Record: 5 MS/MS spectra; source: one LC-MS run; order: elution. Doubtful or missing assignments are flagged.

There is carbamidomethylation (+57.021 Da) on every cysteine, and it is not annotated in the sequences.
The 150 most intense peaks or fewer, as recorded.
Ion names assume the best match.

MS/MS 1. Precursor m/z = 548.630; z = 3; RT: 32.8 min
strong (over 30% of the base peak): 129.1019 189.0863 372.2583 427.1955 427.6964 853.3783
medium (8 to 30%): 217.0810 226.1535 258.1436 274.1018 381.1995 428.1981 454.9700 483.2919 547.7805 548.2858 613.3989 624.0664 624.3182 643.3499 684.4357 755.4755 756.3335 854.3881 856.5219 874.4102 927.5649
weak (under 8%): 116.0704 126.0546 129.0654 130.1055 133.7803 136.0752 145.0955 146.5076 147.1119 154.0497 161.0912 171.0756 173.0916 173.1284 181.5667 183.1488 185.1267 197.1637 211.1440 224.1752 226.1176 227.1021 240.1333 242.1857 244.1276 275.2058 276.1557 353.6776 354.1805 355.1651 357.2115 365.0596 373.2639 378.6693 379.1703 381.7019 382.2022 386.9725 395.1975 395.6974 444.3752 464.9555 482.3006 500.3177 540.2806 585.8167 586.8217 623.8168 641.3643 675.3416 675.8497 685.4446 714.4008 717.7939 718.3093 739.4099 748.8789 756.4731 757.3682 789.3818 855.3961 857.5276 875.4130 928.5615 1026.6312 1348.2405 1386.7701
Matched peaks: 147.1119 [y1 +K], 275.2058 [y2 +K], 372.2583 [y3 +P], 500.3177 [y4 +Q], 613.3989 [y5 +I], 684.4357 [y6 +A], 755.4755 [y7 +A], 856.5219 [y8 +T], 927.5649 [y9 +A], 1026.6312 [y10 +V], 217.0810 [b2 +SE], 274.1018 [b3 +G], 748.8789 [b16++], 129.1019 [y1-H2O], 483.2919 [y4-NH3], 641.3643 [y13-NH3++], 189.0863 [a2], 226.1176 [int(ATA-H2O)], 240.1333 [int(GTV-H2O)], 244.1276 [int(ATA)], 258.1436 [int(GTV)], 357.2115 [int(TAAI)], 130.1055 [y1-H2O 13C], 373.2639 [y3 13C], 685.4446 [y6 13C], 756.4731 [y7 13C], 857.5276 [y8 13C], 928.5615 [y9 13C]
Possible identities:
1. SEGANGTVATAAIQPKK picked at isotope +1	85%
2. none of these	15%

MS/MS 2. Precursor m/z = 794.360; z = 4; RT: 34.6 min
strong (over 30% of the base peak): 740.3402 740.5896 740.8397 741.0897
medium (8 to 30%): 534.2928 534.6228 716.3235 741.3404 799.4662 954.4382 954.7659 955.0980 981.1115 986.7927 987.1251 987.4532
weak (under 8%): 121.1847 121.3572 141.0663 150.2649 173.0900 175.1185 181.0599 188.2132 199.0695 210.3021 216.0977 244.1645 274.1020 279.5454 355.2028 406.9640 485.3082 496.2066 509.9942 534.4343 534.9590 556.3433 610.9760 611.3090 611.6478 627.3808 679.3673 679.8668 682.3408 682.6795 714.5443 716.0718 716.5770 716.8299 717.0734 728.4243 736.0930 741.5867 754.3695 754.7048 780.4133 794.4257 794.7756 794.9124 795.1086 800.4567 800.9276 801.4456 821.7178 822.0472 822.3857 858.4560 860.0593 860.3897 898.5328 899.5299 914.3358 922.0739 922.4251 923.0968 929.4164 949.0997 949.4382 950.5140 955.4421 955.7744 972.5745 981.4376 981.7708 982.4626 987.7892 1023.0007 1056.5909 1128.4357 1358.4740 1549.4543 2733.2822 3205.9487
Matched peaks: 175.1185 [y1 +R], 950.5140 [y8], 679.3673 [y12++], 800.9276 [y14++ +SR], 534.2928 [y14+++], 858.4560 [y15++ +D], 610.9760 [y16+++ +D], 1023.0007 [y18++ +VD], 682.3408 [y18+++], 754.3695 [y20+++ +TD], 821.7178 [y22+++ +SD], 860.0593 [y23+++ +D], 922.0739 [y25+++ +GE], 954.4382 [y26+++ +P], 716.0718 [y26++++], 986.7927 [y27+++ +P], 740.3402 [y27++++], 216.0977 [b2 +SQ], 199.0695 [b2-NH3], 534.6228 [y14+++ 13C], 534.9590 [y14+++ 13C2], 611.3090 [y16+++ 13C], 611.6478 [y16+++ 13C2], 679.8668 [y12++ 13C], 682.6795 [y18+++ 13C], 716.3235 [y26++++ 13C], 716.5770 [y26++++ 13C2], 716.8299 [y26++++ 13C3], 740.5896 [y27++++ 13C], 740.8397 [y27++++ 13C2], 741.0897 [y27++++ 13C3], 754.7048 [y20+++ 13C], 822.0472 [y22+++ 13C], 860.3897 [y23+++ 13C], 954.7659 [y26+++ 13C], 955.0980 [y26+++ 13C2], 987.1251 [y27+++ 13C], 987.4532 [y27+++ 13C2], 987.7892 [y27+++ 13C3]
Possible identities:
1. SQPPGEDSDTDVDDDSRPPGRPAEVHLER picked at isotope +1	60%
2. SQ[+0.9840]PPGEDSDTDVDDDSRPPGRPAEVHLER	30%
Deamidation and a 13C precursor both add about 1 Da.

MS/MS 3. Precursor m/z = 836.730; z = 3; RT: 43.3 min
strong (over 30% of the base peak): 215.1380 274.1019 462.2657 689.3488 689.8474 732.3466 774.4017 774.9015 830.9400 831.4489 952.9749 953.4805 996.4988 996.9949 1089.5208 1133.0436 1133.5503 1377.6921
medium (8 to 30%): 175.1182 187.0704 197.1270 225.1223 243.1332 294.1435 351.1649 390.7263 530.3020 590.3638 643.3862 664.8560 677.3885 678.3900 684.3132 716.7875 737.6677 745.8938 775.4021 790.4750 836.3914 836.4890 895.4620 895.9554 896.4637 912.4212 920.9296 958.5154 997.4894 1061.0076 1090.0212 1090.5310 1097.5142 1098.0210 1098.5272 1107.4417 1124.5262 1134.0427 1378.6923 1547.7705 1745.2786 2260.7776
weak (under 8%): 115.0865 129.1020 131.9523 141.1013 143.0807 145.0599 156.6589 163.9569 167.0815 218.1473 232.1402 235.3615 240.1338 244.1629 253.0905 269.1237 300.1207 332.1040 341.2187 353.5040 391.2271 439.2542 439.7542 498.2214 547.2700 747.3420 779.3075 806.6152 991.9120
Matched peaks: 175.1182 [y1 +R], 462.2657 [y4 +SSL], 590.3638 [y5 +K], 677.3885 [y6 +S], 790.4750 [y7 +L], 1377.6921 [y12], 689.3488 [y12++], 745.8938 [y13++ +I], 1547.7705 [y14 +G], 774.4017 [y14++], 830.9400 [y15++ +L], 895.4620 [y16++ +E], 952.9749 [y17++ +D], 996.4988 [y18++ +S], 1061.0076 [y19++ +E], 1089.5208 [y20++ +G], 1133.0436 [y21++ +S], 243.1332 [b2 +EL], 1124.5262 [y21-NH3++], 225.1223 [b2-H2O], 498.2214 [b5-H2O], 215.1380 [a2], 145.0599 [int(SG)], 187.0704 [int(GE)], 274.1019 [int(SGE)], 678.3900 [y6 13C], 689.8474 [y12++ 13C], 774.9015 [y14++ 13C], 775.4021 [y14++ 13C2], 831.4489 [y15++ 13C], 953.4805 [y17++ 13C], 996.9949 [y18++ 13C], 997.4894 [y18++ 13C2], 1090.0212 [y20++ 13C], 1090.5310 [y20++ 13C2], 1133.5503 [y21++ 13C], 1134.0427 [y21++ 13C2], 1378.6923 [y12 13C]
Possible identities:
1. ELSGESDELGISQDEQLSKSSLR picked at isotope +1	90%

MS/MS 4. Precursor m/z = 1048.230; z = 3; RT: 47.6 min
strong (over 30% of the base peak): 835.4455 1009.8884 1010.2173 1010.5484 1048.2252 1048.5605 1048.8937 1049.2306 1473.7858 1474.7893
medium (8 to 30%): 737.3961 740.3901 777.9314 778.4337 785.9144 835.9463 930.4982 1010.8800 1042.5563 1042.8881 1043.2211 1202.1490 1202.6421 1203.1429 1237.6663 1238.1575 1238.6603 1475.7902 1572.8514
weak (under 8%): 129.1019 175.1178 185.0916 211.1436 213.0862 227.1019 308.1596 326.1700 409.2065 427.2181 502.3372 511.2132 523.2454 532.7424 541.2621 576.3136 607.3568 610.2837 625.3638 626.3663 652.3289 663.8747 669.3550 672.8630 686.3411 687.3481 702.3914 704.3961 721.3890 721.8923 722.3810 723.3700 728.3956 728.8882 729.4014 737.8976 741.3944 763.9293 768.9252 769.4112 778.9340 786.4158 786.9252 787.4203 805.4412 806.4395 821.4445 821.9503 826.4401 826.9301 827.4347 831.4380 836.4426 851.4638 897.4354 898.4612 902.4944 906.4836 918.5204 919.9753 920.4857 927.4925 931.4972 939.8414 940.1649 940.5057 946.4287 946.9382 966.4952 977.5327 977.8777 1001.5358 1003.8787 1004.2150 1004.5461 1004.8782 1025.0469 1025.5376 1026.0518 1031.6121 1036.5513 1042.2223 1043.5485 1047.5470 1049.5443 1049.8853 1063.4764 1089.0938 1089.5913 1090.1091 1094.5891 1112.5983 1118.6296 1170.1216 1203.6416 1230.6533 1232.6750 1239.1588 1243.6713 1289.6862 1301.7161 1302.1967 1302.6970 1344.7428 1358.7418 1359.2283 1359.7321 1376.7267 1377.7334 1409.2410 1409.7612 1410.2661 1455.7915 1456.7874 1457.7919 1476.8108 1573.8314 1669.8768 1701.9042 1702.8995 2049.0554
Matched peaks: 175.1178 [y1 +R], 502.3372 [y4 +TIL], 805.4412 [y7 +SSE], 918.5204 [y8 +L], 1031.6121 [y9 +L], 1118.6296 [y10 +S], 1232.6750 [y11 +N], 1289.6862 [y12 +G], 1376.7267 [y13 +S], 1473.7858 [y14 +P], 737.3961 [y14++], 1572.8514 [y15 +V], 1701.9042 [y16 +E], 851.4638 [y16++], 919.9753 [y17++ +H], 2049.0554 [y19 +PL], 1025.0469 [y19++], 1089.0938 [y20++ +K], 1202.1490 [y22++ +PE], 1237.6663 [y23++ +A], 1301.7161 [y24++ +K], 1358.7418 [y25++ +N], 1409.2410 [y26++ +T], 939.8414 [y26+++], 977.5327 [y27+++ +L], 1009.8884 [y28+++ +P], 213.0862 [b2 +DP], 326.1700 [b3 +L], 427.2181 [b4 +T], 541.2621 [b5 +N], 669.3550 [b6 +K], 740.3901 [b7 +A], 966.4952 [b9 +PE], 1094.5891 [b10 +K], 721.3890 [b13++ +PLH], 785.9144 [b14++ +E], 1669.8768 [b15 +V], 835.4455 [b15++], 927.4925 [b17++ +PS], 1455.7915 [y14-H2O], 728.3956 [y14-H2O++], 728.8882 [y14-NH3++], 777.9314 [y15-H2O++], 308.1596 [b3-H2O], 409.2065 [b4-H2O], 523.2454 [b5-H2O], 652.3289 [b6-NH3], 722.3810 [b7-H2O], 723.3700 [b7-NH3], 826.4401 [b15-H2O++], 826.9301 [b15-NH3++], 185.0916 [a2], 1042.2223 [prec-H2O+++], 1042.5563 [prec-NH3+++], 1048.2252 [prec+++], 211.1436 [int(PL)], 227.1019 [int(PE)], 576.3136 [int(PLHEV)], 625.3638 [int(PLTNKA)], 702.3914 [int(PEKPLH)], 626.3663 [int(PLTNKA) 13C], 721.8923 [b13++ 13C], 737.8976 [y14++ 13C], 741.3944 [b7 13C], 778.4337 [y15-H2O++ 13C], 778.9340 [y15-H2O++ 13C2], 786.4158 [b14++ 13C], 806.4395 [y7 13C], 827.4347 [b15-NH3++ 13C], 835.9463 [b15++ 13C], 836.4426 [b15++ 13C2], 1010.2173 [y28+++ 13C], 1010.5484 [y28+++ 13C2], 1010.8800 [y28+++ 13C3], 1042.8881 [prec-NH3+++ 13C], 1043.2211 [prec-NH3+++ 13C2], 1043.5485 [prec-NH3+++ 13C3], 1048.5605 [prec+++ 13C], 1048.8937 [prec+++ 13C2], 1049.2306 [prec+++ 13C3], 1089.5913 [y20++ 13C], 1202.6421 [y22++ 13C], 1203.1429 [y22++ 13C2], 1203.6416 [y22++ 13C3], 1238.1575 [y23++ 13C], 1238.6603 [y23++ 13C2], 1239.1588 [y23++ 13C3], 1377.7334 [y13 13C], 1456.7874 [y14-H2O 13C], 1457.7919 [y14-H2O 13C2], 1474.7893 [y14 13C], 1475.7902 [y14 13C2], 1702.8995 [y16 13C]
Possible identities:
1. DPLTNKAPEKPLHEVPSGNSLLSSETILR	99%

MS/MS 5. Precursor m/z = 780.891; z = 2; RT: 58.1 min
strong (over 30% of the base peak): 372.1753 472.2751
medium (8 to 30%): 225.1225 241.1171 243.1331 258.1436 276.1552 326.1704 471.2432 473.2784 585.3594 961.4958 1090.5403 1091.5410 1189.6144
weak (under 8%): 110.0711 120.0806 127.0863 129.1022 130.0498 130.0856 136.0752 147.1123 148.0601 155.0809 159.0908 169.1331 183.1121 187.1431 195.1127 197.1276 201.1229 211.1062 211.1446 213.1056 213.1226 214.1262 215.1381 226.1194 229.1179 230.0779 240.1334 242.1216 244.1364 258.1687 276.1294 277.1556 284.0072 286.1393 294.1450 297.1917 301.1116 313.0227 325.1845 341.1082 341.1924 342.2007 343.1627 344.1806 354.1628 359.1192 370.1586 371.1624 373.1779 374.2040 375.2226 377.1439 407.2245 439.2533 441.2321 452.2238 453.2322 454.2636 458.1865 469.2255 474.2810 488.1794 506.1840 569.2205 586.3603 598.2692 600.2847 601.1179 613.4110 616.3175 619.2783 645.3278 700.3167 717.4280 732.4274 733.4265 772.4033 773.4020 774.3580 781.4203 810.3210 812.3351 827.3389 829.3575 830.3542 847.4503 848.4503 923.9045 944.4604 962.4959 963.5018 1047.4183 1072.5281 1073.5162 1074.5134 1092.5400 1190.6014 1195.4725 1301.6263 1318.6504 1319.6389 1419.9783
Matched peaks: 147.1123 [y1 +K], 276.1552 [y2 +E], 375.2226 [y3 +V], 472.2751 [y4 +P], 585.3594 [y5 +L], 732.4274 [y6 +F], 847.4503 [y7 +D], 961.4958 [y8 +N], 1090.5403 [y9 +E], 1189.6144 [y10 +V], 1318.6504 [y11 +E], 130.0498 [b1 +[+42.0106]-S], 243.1331 [b2 +I], 372.1753 [b3 +E], 471.2432 [b4 +V], 600.2847 [b5 +E], 829.3575 [b7 +ND], 129.1022 [y1-H2O], 130.0856 [y1-NH3], 258.1436 [y2-H2O], 454.2636 [y4-H2O], 944.4604 [y8-NH3], 1072.5281 [y9-H2O], 1073.5162 [y9-NH3], 1301.6263 [y11-NH3], 225.1225 [b2-H2O], 354.1628 [b3-H2O], 812.3351 [b7-NH3], 215.1381 [a2], 344.1806 [a3], 169.1331 [int(PV-CO)], 197.1276 [int(PV)], 201.1229 [int(EV-CO)], 211.1062 [int(EV-H2O)], 211.1446 [int(LP)], 229.1179 [int(EV)], 230.0779 [int(ND)], 326.1704 [int(PVE)], 341.1082 [int(END-H2O)], 342.2007 [int(IEV)], 343.1627 [int(VEN)], 359.1192 [int(END)], 377.1439 [int(NDF)], 439.2533 [int(LPVE)], 458.1865 [int(VEND)], 506.1840 [int(ENDF)], 120.0806 [imm(F)], 244.1364 [b2 13C], 277.1556 [y2 13C], 373.1779 [b3 13C], 473.2784 [y4 13C], 474.2810 [y4 13C2], 586.3603 [y5 13C], 733.4265 [y6 13C], 830.3542 [b7 13C], 848.4503 [y7 13C], 962.4959 [y8 13C], 963.5018 [y8 13C2], 1074.5134 [y9-NH3 13C], 1091.5410 [y9 13C], 1092.5400 [y9 13C2]
Possible identities:
1. [+42.0106]-SIEVENDFLPVEK	99%

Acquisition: Sampled organism(s): Homo sapiens. Proteolytic enzyme: trypsin. Fragmentation was carried out by HCD.